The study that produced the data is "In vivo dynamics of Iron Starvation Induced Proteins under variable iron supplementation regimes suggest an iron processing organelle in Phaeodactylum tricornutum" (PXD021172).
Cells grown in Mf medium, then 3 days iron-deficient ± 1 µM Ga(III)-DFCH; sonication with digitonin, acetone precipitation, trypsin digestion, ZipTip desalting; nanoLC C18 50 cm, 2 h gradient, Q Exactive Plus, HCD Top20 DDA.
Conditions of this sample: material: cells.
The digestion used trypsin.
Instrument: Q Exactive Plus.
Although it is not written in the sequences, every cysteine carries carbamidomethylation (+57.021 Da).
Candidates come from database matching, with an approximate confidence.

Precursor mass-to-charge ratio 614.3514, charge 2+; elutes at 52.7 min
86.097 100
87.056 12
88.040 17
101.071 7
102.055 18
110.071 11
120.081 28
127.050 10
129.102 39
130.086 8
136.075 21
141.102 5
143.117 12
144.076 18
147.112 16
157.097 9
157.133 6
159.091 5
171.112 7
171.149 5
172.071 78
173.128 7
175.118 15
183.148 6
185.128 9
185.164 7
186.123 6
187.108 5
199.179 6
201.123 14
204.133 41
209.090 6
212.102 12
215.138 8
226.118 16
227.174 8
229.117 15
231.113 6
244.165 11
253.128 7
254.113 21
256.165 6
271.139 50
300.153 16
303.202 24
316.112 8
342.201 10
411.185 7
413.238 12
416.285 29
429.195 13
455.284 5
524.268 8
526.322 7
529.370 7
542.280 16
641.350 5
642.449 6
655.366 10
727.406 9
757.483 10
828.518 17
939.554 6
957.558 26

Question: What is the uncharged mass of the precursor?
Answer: It comes to 1226.688 Da, via (m/z − 1.00728) × 2.

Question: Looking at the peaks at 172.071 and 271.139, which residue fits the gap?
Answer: The separation is 99.068, consistent with valine (V) at residue mass 99.068.

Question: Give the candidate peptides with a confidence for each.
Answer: NGVEADLILVGK (confidence 99%)

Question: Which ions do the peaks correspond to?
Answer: immonium L/I at 86.097 | b2 at 172.071 | b3 at 271.139 | y2 at 204.133 | y1-H2O at 129.102 | y4 at 416.285 | y9 at 957.558 | y3 at 303.202 | b3-NH3 at 254.113 | immonium E at 102.055 | a2 at 144.076 | immonium D at 88.040 | y8 at 828.518 | y1 at 147.112 | VEA internal at 300.153 | VE internal at 229.117 | VE-CO internal at 201.123 | EADL internal at 429.195 | ADLI internal at 413.238 | a1 at 87.056 | DLI internal at 342.201 | y7 at 757.483 | GV internal at 157.097 | EAD internal at 316.112 | LI internal at 227.174 | y1-NH3 at 130.086 | y5 at 529.370 | b3-H2O at 253.128 | LI-CO internal at 199.179 | y2-H2O at 186.123 | y9-H2O at 939.554 | y6 at 642.449 | DLIL internal at 455.284 | y2-NH3 at 187.108

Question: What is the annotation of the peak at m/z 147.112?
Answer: m/z: 147.112 | Ion: y1 | Description: the last residue (K), charge 1+